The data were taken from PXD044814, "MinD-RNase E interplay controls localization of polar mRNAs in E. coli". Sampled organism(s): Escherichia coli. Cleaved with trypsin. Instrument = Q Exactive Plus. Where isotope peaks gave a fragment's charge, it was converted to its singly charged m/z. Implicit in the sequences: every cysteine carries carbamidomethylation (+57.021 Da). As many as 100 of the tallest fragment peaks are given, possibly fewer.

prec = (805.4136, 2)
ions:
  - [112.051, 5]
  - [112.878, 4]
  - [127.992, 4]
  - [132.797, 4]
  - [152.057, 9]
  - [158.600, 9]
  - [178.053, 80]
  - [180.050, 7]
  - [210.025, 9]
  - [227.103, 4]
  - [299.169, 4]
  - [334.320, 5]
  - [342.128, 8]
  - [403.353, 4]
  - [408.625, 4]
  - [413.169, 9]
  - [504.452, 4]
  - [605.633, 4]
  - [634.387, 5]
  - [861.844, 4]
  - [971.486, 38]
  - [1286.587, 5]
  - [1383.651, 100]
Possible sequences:
1. LLPEDAPSADRNAQL, 60%
Identified fragments:
y9 971.486
y12 1286.587
y13 1383.651
int PE 227.103
int PED 342.128
int PEDA 413.169